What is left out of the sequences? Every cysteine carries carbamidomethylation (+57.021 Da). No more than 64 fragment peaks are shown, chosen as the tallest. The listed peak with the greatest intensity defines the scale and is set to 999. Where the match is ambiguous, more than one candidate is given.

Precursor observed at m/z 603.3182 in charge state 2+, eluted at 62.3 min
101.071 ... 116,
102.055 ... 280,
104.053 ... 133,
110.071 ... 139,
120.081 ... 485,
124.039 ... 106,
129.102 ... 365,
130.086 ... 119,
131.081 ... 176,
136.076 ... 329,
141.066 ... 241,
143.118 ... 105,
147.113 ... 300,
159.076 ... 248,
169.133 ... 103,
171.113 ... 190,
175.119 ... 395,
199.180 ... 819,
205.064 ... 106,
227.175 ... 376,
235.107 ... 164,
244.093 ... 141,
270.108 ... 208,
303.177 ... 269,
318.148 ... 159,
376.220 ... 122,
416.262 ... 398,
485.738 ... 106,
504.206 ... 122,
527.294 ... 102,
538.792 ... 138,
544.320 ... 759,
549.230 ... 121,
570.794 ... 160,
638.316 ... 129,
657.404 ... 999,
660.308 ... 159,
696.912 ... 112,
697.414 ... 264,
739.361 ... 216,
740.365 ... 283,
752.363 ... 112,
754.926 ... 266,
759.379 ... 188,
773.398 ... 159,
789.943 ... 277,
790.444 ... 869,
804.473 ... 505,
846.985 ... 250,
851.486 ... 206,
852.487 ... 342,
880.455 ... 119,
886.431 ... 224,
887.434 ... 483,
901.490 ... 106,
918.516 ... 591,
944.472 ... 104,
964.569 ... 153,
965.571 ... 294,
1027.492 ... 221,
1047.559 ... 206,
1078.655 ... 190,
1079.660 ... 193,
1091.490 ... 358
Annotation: 657.404 is y5 | 544.320 is y4 | 918.516 is y7 | 804.473 is y6 | 120.081 is imm F | 416.262 is y3 | 175.119 is y1 | 102.055 is imm E | 303.177 is y2 | 159.076 is b2 | 141.066 is b2-H2O | 886.431 is b8-NH3 | 270.108 is b3-H2O | 1047.559 is y8 | 131.081 is a2 | 549.230 is b5 | 101.071 is imm Q | 901.490 is y7-NH3 | 527.294 is y4-NH3
Call: ASENFLQLQR - 99%
Modified residues: none | Formula: C52H84N16O17 | Bond coverage: 8 of 9 | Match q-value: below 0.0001 | Measured neutral mass: 1204.622 Da
Likely co-fragmented peptide: IGM(ox)FTFDTQK [z=2] - 147.113 is y1 | 171.113 is b2 | 318.148 is b3 | 376.220 is y3 | 638.316 is y5 | 739.361 is y6

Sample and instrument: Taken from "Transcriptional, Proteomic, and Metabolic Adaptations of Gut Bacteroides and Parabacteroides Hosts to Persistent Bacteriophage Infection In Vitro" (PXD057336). The protease used was trypsin. Run on Orbitrap Exploris 480, fragmented with HCD.